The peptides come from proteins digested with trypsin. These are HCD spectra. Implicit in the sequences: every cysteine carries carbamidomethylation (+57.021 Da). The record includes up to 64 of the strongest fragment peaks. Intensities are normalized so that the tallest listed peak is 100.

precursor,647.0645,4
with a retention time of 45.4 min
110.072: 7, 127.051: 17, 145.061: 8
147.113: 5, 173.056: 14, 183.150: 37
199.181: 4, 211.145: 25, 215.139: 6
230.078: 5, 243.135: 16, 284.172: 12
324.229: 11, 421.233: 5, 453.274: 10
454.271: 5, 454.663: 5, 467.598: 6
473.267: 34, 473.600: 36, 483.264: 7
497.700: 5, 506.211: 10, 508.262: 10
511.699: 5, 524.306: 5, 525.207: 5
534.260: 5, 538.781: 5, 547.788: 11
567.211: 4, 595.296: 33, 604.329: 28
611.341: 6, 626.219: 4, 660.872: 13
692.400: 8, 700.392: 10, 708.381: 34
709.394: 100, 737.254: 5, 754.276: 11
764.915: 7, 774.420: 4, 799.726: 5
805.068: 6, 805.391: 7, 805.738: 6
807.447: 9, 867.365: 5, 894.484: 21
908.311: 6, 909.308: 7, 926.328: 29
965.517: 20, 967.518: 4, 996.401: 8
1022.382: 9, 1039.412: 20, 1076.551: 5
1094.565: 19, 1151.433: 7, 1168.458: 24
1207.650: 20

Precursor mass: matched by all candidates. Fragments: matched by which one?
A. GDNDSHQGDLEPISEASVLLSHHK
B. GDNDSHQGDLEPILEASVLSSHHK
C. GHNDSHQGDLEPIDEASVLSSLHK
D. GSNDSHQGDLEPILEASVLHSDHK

Best fit: B

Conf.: 99%
Peak assignments: 147.113 [y1]; 284.172 [y2]; 421.233 [y3]; 508.262 [y4]; 595.296 [y5]; 708.381 [y6]; 807.447 [y7]; 894.484 [y8]; 965.517 [y9]; 483.264 [y9^2]; 1094.565 [y10]; 547.788 [y10^2]; 1207.650 [y11]; 604.329 [y11^2]; 660.872 [y12^2]; 709.394 [y13^2]; 473.267 [y13^3]; 805.068 [y22^3]; 173.056 [b2]; 626.219 [b6]; 754.276 [b7]; 926.328 [b9]; 1039.412 [b10]; 1168.458 [b11]; 1076.551 [y10-18]; 538.781 [y10-18^2]; 700.392 [y13-18^2]; 764.915 [y14-18^2]; 737.254 [b7-17]; 908.311 [b9-18]; 909.308 [b9-17]; 454.663 [b9-18^2]; 1022.382 [b10-17]; 511.699 [b10-17^2]; 1151.433 [b11-17]; 145.061 [a2]; 183.150 [internal PI-28]; 211.145 [internal PI]; 215.139 [internal LE-28]; 230.078 [internal DN]; 243.135 [internal LE]; 324.229 [internal PIL]; 453.274 [internal LEPI]; 524.306 [internal PILEA]; 611.341 [internal PILEAS]; 110.072 [imm H]; 473.600 [y13^3 isotope]